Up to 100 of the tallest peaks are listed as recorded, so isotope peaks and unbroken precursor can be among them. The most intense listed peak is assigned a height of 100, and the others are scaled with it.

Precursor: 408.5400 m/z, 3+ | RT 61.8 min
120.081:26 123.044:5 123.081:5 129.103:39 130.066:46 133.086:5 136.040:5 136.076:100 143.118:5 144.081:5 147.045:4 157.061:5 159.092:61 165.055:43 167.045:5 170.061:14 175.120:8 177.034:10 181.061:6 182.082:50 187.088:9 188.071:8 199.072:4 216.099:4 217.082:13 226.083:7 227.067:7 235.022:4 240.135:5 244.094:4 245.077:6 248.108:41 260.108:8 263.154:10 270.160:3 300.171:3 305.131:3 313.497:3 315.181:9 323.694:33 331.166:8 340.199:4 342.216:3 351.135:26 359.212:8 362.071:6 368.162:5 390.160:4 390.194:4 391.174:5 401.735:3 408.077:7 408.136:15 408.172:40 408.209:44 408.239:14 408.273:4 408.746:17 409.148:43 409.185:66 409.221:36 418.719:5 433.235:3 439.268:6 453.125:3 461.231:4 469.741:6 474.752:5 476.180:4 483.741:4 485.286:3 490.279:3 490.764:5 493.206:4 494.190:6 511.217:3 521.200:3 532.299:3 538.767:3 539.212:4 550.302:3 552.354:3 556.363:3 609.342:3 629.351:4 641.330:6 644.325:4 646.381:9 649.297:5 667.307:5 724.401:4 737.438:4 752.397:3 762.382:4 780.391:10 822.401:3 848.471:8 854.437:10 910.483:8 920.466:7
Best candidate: NENEKKIWY
Chance of being right: 99%
Elemental formula: C56H82N14O17
Precursor error: -0.1 ppm
Share of listed intensity explained: 22%
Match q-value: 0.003
Protein match: Nucleosome-remodeling factor subunit BPTF (BPTF, Q12830)
Protein positions: 485-493
Measured neutral mass: 1222.598 Da
Residues whose order the peaks leave open: N1-E2, N3-E4, K6-I7
Peak annotations:
136.076 imm(Y)
159.092 imm(W)
182.082 y1
848.471 y6-18
227.067 b2-17
226.083 b2-18
490.764 y7^2
368.162 y2
216.099 a2
244.094 b2
737.438 y5
609.342 y4
556.363 internal KKIW

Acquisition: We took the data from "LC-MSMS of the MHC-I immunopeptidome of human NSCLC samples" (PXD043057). Source organism: Homo sapiens. Recorded for this sample: material: lung tumor tissue; clinical group: non-small cell lung carcinoma; extract: MHC class I immunoprecipitation (W6/32), eluted peptides. Measurement was carried out with no protease digestion. Spectrometer: orbitrap.